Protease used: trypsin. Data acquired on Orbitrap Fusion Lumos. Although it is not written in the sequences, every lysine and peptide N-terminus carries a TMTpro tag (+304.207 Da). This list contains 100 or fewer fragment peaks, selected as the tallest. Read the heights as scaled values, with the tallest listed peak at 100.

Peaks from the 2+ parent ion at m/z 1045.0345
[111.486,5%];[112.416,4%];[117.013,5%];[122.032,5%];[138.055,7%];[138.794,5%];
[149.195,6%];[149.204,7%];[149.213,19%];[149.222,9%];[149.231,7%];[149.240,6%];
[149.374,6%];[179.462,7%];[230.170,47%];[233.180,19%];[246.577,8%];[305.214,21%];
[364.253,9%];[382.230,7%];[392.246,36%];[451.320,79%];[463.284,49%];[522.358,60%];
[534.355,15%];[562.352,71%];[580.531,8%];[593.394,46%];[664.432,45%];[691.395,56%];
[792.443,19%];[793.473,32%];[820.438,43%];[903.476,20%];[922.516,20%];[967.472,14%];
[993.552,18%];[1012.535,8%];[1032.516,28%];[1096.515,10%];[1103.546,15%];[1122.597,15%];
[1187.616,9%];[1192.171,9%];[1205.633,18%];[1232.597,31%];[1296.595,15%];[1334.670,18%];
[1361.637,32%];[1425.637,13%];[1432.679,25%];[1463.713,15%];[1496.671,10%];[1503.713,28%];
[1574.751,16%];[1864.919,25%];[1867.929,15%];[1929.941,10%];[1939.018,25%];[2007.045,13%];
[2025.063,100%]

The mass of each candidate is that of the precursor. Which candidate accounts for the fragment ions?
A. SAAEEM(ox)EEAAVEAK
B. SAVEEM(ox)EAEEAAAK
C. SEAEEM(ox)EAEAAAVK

Option: B; peptide: SAVEEM(ox)EAEEAAAK. Looking at matched b and y ions, we get 4 for A, 18 for B and 2 for C.

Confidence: 0.99
Fragment annotation:
305.21 → tag ion
364.25 → a1
392.25 → b1
451.32 → y1
463.28 → b2
522.36 → y2
534.36 → a3
562.35 → b3
593.39 → y3
664.43 → y4
691.40 → b4
792.44 → a5
793.47 → y5
820.44 → b5
903.48 → b6-CH4SO
922.52 → y6
967.47 → b6
993.55 → y7
1032.52 → b7-CH4SO
1096.52 → b7
1122.60 → y8
1205.63 → y9-CH4SO
1232.60 → b9-CH4SO
1296.60 → b9
1334.67 → y10-CH4SO
1361.64 → b10-CH4SO
1425.64 → b10
1432.68 → b11-CH4SO
1463.71 → y11-CH4SO
1496.67 → b11
1503.71 → b12-CH4SO
1574.75 → b13-CH4SO